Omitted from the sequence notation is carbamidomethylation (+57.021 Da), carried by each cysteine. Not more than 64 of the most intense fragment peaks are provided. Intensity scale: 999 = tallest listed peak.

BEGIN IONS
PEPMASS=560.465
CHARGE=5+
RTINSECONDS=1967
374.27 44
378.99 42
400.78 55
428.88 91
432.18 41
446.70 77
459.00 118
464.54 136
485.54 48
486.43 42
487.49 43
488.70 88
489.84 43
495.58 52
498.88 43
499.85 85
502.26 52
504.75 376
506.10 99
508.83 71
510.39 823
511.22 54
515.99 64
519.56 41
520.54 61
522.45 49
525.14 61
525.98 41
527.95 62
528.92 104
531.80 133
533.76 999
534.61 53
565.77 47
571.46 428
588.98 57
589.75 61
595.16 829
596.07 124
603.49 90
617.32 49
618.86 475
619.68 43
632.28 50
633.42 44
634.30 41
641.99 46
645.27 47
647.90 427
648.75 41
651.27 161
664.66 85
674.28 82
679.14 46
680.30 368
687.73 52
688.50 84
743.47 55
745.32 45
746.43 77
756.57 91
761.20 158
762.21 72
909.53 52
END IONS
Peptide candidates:
  GSDKDEEPSAALSHGQGYRPCGRPAR - 90%
Molecular formula: C114H180N40O41S
Calculated monoisotopic mass: 2797.2950 Da
Explained intensity: 50%
Backbone bonds with an ion: 7 of 25
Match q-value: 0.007
Neutral mass: 2797.289 Da
Order not fixed by the main ion series: G1-E6, H14-R26
Fragment ions: y13(3+) 504.75, y14(3+) 533.76, y15(3+) 571.46, y16(3+) or y10(2+) 595.16, y17(3+) 618.86, b6 632.28, y18(3+) 647.90, y19(3+) 680.30, y13(2+) 756.57, b7 761.20, b7+i 762.21

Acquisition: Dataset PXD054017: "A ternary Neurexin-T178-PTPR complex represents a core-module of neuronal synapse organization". Organisms in this study: Mus musculus and Rattus norvegicus. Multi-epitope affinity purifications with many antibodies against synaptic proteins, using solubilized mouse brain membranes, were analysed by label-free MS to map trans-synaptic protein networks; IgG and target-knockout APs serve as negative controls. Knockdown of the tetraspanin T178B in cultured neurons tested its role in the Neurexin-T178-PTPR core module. Sample details: material: brain membrane fraction; treatment: affinity purification with anti-NXPH3; method: Orbitrap Elite, CID top10. Digestion enzyme: trypsin. Dissociation method: CID. The fragment scans are low resolution (about ±0.5 m/z).